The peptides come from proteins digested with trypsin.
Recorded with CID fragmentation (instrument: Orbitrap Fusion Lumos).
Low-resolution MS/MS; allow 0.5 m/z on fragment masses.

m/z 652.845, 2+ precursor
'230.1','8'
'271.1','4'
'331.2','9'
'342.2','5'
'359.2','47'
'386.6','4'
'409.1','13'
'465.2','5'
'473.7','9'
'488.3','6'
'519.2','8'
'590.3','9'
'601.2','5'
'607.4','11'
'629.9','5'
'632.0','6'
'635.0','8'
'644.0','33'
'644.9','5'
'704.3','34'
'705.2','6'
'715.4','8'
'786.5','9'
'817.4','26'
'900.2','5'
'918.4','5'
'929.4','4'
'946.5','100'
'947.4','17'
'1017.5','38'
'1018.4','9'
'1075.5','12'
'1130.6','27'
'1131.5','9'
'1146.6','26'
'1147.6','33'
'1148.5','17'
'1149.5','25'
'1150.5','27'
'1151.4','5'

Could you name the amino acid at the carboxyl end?
Arginine (R)

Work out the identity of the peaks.
- 488.3: y4
- 601.2: y5 +I
- 715.4: y6 +N
- 786.5: y7 +A
- 946.5: y8 +C[Carbamidomethyl]
- 473.7: y8^2+
- 519.2: b2 +[TMT6plex]-EC[Carbamidomethyl]
- 590.3: b3 +A
- 704.3: b4 +N
- 817.4: b5 +I
- 1017.5: b7 +EA
- 1130.6: b8 +L
- 271.1: y2-NH3
- 342.2: y3-NH3
- 331.2: a1
- 918.4: a6
- 359.2: y3 or b1
- 644.0: prec-H2O^2+
- 705.2: b4 13C
- 947.4: y8 13C
- 1018.4: b7 13C
- 1131.5: b8 13C

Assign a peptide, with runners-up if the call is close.
[TMT6plex]-EC[Carbamidomethyl]ANIEALR
How sure: 0.99
Competing matches: none

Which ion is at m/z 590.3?
Peak at m/z 590.3, assigned b3: the first 3 residues (ECA), charge 1+.

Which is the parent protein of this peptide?
5,6-dihydroxyindole-2-carboxylic acid oxidase (Tyrp1, P07147), residues 29 to 37.

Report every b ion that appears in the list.
b2, b3, b4, b5, b7 and b8.